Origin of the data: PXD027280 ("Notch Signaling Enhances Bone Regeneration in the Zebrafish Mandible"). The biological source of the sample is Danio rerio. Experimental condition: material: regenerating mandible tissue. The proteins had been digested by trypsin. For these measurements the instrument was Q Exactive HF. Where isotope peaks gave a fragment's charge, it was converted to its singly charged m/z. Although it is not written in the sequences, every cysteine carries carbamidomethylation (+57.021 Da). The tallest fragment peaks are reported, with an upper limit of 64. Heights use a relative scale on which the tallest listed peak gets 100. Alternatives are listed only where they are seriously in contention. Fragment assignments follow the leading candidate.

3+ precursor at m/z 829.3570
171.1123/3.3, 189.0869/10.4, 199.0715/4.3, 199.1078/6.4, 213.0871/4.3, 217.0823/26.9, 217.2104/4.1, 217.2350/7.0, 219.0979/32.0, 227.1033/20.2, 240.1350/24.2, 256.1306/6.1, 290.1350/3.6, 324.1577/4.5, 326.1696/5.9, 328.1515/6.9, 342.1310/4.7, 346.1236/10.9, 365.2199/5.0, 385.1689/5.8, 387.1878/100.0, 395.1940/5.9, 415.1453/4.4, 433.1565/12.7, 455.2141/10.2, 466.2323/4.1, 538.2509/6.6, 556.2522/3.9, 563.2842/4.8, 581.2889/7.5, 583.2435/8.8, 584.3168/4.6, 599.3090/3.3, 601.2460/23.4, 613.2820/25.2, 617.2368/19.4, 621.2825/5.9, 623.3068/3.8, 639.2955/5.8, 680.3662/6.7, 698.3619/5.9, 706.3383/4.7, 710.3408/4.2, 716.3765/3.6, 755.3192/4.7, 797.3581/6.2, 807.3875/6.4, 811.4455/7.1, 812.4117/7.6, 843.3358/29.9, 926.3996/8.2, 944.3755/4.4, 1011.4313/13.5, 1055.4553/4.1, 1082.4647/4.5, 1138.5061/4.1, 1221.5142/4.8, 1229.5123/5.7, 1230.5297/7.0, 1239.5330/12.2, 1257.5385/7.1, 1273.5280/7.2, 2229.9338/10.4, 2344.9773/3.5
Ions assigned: y2 (219.0979), y3 (290.1350), y4 (387.1878), y6 (613.2820), y12 (1229.5123), b2 (217.0823), b3 (346.1236), b4 (433.1565), b6 (601.2460), b8 (797.3581), b9 (926.3996), b10 (1055.4553), b12 (1257.5385), b2-H2O (199.0715), b4-H2O (415.1453), b6-H2O (583.2435), b11-H2O (1138.5061), b12-H2O (1239.5330), a2 (189.0869), int. TP-CO (171.1123), int. TP (199.1078), int. DP (213.0871), int. PE (227.1033), int. PAA (240.1350), int. SPA (256.1306), int. PEP (324.1577), int. PVE (326.1696), int. PTE (328.1515), int. DPE (342.1310), int. PAPV (365.2199), int. ESPA (385.1689), int. PEPA (395.1940), int. PVEE (455.2141), int. PEPAA (466.2323), int. PTESSD (617.2368), int. PAPVEE (623.3068)
Candidate sequences: {"SEESPAPVEETTPTESSDPEPAAE": 0.99}
Calculated mass: 2485.0504 Da
Error: -0.5 ppm
Intensity explained: 70%
Backbone bonds with an ion: 12 of 23
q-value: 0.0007
Protein: MARCKS-related protein 1-A (marcksl1a, Q6PD99)
Species: Danio rerio
Observed mass: 2485.049 Da